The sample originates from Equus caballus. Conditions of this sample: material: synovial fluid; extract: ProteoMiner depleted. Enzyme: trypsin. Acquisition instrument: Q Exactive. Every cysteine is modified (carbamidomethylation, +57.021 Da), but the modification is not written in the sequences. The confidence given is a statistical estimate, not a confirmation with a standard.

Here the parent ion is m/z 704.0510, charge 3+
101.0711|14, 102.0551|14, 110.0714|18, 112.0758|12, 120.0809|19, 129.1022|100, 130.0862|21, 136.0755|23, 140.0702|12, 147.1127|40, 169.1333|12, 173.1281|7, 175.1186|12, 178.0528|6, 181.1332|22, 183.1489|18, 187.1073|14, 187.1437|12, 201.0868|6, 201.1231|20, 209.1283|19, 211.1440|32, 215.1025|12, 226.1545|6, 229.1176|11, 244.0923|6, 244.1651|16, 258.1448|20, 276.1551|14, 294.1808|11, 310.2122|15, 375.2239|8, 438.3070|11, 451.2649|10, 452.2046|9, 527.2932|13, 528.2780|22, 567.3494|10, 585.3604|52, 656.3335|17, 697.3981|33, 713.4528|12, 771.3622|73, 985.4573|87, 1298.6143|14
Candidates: {"[Acetyl]-SRELQDVDLAEVKPLVEK": 0.99}
Precursor error: -0.3 ppm; Taxon: Equus caballus; Neutral mass: 2109.131 Da
Fragment ions: y1 (147.1127) | y2 (276.1551) | y3 (375.2239) | y5 (585.3604) | y6 (713.4528) | b4 (528.2780) | b5 (656.3335) | b6 (771.3622) | b8 (985.4573) | b11 (1298.6143) | y1-H2O (129.1022) | y1-NH3 (130.0862) | y2-H2O (258.1448) | y5-H2O (567.3494) | a1 (102.0551) | int. PL-CO (183.1489) | int. DV-CO (187.1073) | int. AE (201.0868) | int. DL-CO (201.1231) | int. PL (211.1440) | int. DV (215.1025) | int. KP (226.1545) | int. DL (229.1176) | int. QD (244.0923) | int. PLV (310.2122) | int. VKPL (438.3070) | int. RELQ (527.2932) | Q immonium (101.0711)